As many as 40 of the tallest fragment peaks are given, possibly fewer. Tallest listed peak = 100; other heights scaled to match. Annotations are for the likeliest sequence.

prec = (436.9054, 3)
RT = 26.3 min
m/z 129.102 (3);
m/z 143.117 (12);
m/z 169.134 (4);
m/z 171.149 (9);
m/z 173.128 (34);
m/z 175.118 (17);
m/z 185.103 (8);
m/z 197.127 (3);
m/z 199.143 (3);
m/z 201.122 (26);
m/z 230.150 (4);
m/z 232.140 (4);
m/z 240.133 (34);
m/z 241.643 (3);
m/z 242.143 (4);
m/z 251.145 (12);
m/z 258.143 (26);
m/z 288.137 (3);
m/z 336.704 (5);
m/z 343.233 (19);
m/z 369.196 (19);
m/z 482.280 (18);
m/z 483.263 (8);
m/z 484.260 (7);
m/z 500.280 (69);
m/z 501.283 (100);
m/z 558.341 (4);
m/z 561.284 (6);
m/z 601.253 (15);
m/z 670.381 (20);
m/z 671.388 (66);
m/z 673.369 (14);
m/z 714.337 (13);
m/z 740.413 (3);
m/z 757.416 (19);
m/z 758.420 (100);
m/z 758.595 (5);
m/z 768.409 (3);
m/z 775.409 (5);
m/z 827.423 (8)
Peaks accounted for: 175.118 is y1 +R | 232.140 is y2 +G | 369.196 is y3 +H | 185.103 is y3^2 | 482.280 is y4 +L | 241.643 is y4^2 | 601.253 is b5 | 714.337 is b6 +L | 827.423 is b7 +L
Assignment: ERAEDLLLHGR, 0.90
Chemical formula: C55H93N19O18; Theoretical neutral mass: 1307.6946 Da; Matched intensity: 14%; Backbone bonds with an ion: 6 of 10; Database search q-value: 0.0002; Protein match: NCK (Non-Catalytic region of tyrosine Kinase) adaptor protein family (nck-1, Q95PX0); Location: 311-321; Measured neutral mass: 1307.694 Da; Order taken from the database: E1-D5

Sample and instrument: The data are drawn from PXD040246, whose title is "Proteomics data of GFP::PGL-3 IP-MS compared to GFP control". The specimen is from Caenorhabditis elegans. The digestion used trypsin. Note that the data were acquired on Orbitrap Exploris 480 with HCD fragmentation.